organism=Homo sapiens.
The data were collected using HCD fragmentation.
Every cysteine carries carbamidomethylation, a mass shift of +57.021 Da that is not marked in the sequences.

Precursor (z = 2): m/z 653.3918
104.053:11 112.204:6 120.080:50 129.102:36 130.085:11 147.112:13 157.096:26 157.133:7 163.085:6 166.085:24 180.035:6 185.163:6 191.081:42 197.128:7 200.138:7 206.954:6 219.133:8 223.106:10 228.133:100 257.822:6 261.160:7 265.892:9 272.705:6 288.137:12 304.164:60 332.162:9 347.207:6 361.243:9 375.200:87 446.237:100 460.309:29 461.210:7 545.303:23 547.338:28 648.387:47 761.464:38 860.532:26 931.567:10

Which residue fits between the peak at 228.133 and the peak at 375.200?
Gap of 147.067 observed, consistent with residue mass 147.068 for phenylalanine (F).

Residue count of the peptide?
It contains 12 residues.

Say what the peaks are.
147.112 (y1), 361.243 (y3), 460.309 (y4), 547.338 (y5), 648.387 (y6), 761.464 (y7), 860.532 (y8), 931.567 (y9), 228.133 (b2), 375.200 (b3), 446.237 (b4), 545.303 (b5), 129.102 (y1-18), 130.085 (y1-17), 200.138 (a2), 347.207 (a3), 261.160 (IF internal), 120.080 (imm. F)

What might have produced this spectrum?
[+43.0058]-AIFAVLTSVLTK [99%]

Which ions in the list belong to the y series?
y1, y3, y4, y5, y6, y7, y8 and y9.

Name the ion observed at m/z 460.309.
It is y4 at m/z 460.309: the last 4 residues (VLTK), charge 1+.

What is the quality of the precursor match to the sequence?
Calculation gives m/z 653.3925, hence an error of -1.0 ppm.

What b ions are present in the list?
b2, b3, b4 and b5.